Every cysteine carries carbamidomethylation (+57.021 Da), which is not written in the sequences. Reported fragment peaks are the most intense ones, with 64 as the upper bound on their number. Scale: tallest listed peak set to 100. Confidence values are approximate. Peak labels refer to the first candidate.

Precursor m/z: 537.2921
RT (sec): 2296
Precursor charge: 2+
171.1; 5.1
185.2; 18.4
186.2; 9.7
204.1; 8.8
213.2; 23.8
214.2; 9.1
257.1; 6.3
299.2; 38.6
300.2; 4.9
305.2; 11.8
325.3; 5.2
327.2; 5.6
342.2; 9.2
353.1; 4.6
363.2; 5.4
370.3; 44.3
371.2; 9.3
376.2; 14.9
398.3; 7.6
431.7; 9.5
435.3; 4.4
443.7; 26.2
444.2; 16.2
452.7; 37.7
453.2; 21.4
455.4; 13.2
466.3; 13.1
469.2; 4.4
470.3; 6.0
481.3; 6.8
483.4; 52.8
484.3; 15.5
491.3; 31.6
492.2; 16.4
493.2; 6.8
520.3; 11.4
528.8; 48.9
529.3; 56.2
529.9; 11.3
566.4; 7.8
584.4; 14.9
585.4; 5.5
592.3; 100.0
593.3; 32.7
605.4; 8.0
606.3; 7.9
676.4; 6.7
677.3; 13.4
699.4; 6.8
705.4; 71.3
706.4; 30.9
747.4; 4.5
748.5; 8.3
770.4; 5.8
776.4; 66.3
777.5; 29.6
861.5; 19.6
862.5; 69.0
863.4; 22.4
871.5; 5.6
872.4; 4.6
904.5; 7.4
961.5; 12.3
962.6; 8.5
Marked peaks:
- 185.2: a2
- 213.2: b2
- 299.2: a3
- 327.2: b3
- 363.2: y3
- 370.3: a4
- 398.3: b4
- 469.2: b5
- 605.4: y5
- 676.4: y6
- 747.4: y7
- 770.4: a8
- 861.5: y8
Best match: LVNAALESEK, probability 0.99
Modified residues: none
Theoretical neutral mass: 1072.5764 Da
Error: -6.3 ppm
Share of listed intensity explained: 16%
Bond coverage: 5 of 9
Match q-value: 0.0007
Taxon: Prymnesium parvum
Precursor neutral mass: 1072.570 Da

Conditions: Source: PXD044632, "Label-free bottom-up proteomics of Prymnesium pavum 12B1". Species of origin: Prymnesium parvum. For digestion, trypsin was used. MS instrument: Orbitrap Fusion | fragmentation: CID. Low-resolution MS/MS; allow 0.5 m/z on fragment masses.